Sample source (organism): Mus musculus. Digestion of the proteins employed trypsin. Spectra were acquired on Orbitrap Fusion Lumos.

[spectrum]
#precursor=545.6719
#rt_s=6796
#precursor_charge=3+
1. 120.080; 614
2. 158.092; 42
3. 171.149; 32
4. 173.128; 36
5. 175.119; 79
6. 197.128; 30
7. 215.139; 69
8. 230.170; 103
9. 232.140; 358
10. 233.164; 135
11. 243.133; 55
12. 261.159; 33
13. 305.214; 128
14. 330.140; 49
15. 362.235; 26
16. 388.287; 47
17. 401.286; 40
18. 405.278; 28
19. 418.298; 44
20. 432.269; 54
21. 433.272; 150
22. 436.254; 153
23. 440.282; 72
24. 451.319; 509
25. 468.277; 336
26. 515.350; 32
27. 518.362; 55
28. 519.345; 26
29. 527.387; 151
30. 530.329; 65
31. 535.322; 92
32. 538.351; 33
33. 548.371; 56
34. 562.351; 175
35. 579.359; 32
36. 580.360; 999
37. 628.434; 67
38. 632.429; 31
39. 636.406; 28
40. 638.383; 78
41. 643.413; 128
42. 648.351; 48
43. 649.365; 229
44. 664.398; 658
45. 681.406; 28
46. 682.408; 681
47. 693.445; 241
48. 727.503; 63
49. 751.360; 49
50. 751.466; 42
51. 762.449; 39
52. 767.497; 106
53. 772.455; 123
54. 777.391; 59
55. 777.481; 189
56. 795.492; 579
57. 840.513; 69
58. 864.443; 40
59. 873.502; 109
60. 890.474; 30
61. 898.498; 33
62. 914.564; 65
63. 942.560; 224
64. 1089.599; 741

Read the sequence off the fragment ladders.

The precursor sits at m/z 545.6719 with charge 3+, so the neutral mass is 1633.994 Da.

y series, C-terminal end first, starting from the mass of water plus a proton (19.018):
y1 451.319: +432.301 = K(+304.21)
y2 580.360: +129.041 = E
y3 693.445: +113.085 = L/I
y4 840.513: +147.068 = F
From the last y ion to the whole peptide (MH+): 794.49 = a gap that this step does not resolve

b series, reading in from the N-terminus, initial value a proton (1.007):
b1 468.277: +467.270 = Y with the terminal +304.21
b3 682.408: +214.131 = a gap (could be L/I + T, in either order)
b4 795.492: +113.084 = L/I
b5 942.560: +147.068 = F
From the final b ion to the whole peptide (MH+ minus water): 674.43 = a gap that this step does not resolve

From these steps alone: [TMTpro]-Y<gap 214.131>LFLEK[TMTpro]. Any L could be I.

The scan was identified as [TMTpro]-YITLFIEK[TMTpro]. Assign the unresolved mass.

214.131: IT, 214.132 by calculation
Peptide mass: 1633.994 Da (calculated).

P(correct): 0.99
Peak annotations: 120.08 imm(F), 197.13 internal IT-H2O, 215.14 internal IT, 233.16 internal LF-CO, 243.13 internal IE, 261.16 internal LF, 305.21 tag ion, 440.28 a1, 451.32 y1, 468.28 b1, 562.35 y2-H2O, 580.36 y2, 664.40 b3-H2O, 682.41 b3, 693.45 y3, 767.50 a4, 777.48 b4-H2O, 795.49 b4, 840.51 y4, 914.56 a5, 942.56 b5